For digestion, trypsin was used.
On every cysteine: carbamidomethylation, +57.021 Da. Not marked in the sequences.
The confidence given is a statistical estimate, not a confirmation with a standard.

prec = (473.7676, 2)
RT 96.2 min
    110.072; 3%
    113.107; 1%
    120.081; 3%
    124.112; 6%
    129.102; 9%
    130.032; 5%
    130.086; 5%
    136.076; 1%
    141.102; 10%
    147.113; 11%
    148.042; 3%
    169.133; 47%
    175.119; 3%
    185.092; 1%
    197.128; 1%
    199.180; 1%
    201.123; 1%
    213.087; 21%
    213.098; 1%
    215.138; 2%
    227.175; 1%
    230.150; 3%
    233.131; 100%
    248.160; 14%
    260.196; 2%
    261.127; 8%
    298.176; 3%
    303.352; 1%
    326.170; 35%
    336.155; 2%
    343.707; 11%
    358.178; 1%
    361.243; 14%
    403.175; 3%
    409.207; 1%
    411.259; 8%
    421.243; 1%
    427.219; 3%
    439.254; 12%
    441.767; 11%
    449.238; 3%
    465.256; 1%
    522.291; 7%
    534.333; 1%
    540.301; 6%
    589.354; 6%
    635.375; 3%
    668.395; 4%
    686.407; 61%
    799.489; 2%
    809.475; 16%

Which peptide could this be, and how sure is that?
1. M[+15.9949]LPDILTK [0.99]

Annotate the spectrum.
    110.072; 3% unassigned
    113.107; 1% unassigned
    120.081; 3% unassigned
    124.112; 6% unassigned
    129.102; 9% y1-H2O+
    130.032; 5% unassigned
    130.086; 5% y1-NH3+
    136.076; 1% unassigned
    141.102; 10% unassigned
    147.113; 11% y1+
    148.042; 3% unassigned
    169.133; 47% unassigned
    175.119; 3% unassigned
    185.092; 1% int(PD-CO)
    197.128; 1% b2-CH4SO+
    199.180; 1% int(IL-CO)
    201.123; 1% unassigned
    213.087; 21% int(PD)
    213.098; 1% unassigned
    215.138; 2% int(LT)
    227.175; 1% int(IL)
    230.150; 3% y2-H2O+
    233.131; 100% a2+
    248.160; 14% y2+
    260.196; 2% unassigned
    261.127; 8% b2+
    298.176; 3% unassigned
    303.352; 1% unassigned
    326.170; 35% int(LPD)
    336.155; 2% unassigned
    343.707; 11% y6++
    358.178; 1% b3+
    361.243; 14% y3+
    403.175; 3% unassigned
    409.207; 1% b4-CH4SO+
    411.259; 8% unassigned
    421.243; 1% unassigned
    427.219; 3% unassigned
    439.254; 12% int(LPDI)
    441.767; 11% p-CH4SO++
    449.238; 3% unassigned
    465.256; 1% p-NH3++
    522.291; 7% b5-CH4SO+
    534.333; 1% unassigned
    540.301; 6% int(PDILT)
    589.354; 6% y5+
    635.375; 3% b6-CH4SO+
    668.395; 4% y6-H2O+
    686.407; 61% y6+
    799.489; 2% y7+
    809.475; 16% unassigned

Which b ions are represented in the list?
b2 and b3.

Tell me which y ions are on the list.
y1, y2, y3, y5, y6 and y7.